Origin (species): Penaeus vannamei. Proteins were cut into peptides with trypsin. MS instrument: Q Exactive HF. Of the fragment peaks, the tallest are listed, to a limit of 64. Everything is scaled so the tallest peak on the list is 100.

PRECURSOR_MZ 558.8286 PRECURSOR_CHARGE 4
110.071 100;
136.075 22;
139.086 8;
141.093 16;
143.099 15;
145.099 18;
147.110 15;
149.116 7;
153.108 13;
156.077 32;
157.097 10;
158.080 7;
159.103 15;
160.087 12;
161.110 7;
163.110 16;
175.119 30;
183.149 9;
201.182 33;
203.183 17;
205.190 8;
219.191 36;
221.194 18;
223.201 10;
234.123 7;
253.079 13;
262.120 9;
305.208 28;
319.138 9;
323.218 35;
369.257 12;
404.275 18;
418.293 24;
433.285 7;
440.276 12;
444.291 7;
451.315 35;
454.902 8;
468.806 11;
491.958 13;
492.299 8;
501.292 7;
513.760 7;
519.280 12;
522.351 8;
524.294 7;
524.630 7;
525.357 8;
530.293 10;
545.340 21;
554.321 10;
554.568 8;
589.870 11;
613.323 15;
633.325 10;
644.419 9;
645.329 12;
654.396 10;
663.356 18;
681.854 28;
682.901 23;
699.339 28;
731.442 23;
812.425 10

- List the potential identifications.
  {"[iTRAQ8plex]-K[iTRAQ8plex]QALEEGHSVTAVVR": "near certain, 99%"}

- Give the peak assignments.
  immonium H 110.071 | y1 175.119 | y7 731.442 | b7(2+) 682.901 | y5 545.340 | y10-17(2+) 519.280 | b1(2+) 369.257 | b3(2+) 468.806 | b5(2+) 589.870 | p-18(4+) 554.321 | b9(3+) 530.293 | b6(2+) 654.396 | y6 644.419 | b4(2+) 525.357 | p-17(4+) 554.568 | b8(3+) 501.292 | y4 444.291 | b2(2+) 433.285

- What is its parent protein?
  Putative flavin reductase (NADPH)-like isoform X1 (C7M84_016822, A0A3R7PFX0), residues 18 to 32.